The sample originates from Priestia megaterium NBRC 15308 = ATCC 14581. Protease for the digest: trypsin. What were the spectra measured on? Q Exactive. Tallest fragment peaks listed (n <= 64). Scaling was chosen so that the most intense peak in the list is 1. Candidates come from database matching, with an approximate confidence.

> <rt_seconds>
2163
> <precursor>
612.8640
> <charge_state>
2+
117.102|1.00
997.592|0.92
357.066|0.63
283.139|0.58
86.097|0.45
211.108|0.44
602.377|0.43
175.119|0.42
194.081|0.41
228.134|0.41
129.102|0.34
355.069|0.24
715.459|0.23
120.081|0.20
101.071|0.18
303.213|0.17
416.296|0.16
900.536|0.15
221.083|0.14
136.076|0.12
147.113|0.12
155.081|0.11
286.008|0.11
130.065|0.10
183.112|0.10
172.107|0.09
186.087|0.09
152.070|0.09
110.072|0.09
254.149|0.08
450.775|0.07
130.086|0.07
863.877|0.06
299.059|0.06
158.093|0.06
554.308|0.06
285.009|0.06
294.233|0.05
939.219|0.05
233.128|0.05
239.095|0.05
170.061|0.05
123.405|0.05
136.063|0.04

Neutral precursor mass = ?
Applying (m/z − 1.00728) × 2 yields 1223.713 Da.

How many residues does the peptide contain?
A total of 10 residues.

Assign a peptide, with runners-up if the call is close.
VQPGQIWLKR - 90% / VQPGQLWLKR - 5%
Mass alone cannot separate the I and L versions.

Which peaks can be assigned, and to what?
175.12 → y1+
303.21 → y2+
416.30 → y3+
602.38 → y4+
715.46 → y5+
900.54 → y7+
450.78 → y7++
997.59 → y8+
228.13 → b2+
158.09 → y1-NH3+
211.11 → b2-NH3+
155.08 → internal-PG
186.09 → internal-GQ
283.14 → internal-QPG
86.10 → imm L/I
101.07 → imm Q

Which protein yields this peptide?
1-pyrroline-5-carboxylate dehydrogenase (pruA_2, A0AAX6BNM6), residues 280 to 289; the same sequence is also encoded elsewhere (other genes: 1).

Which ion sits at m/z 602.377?
The signal at m/z 602.377 is annotated y4+: the last 4 residues (WLKR), charge 1+.

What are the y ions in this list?
y1, y2, y3, y4, y5, y7 and y8.

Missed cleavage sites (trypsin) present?
It contains 1, located after K9.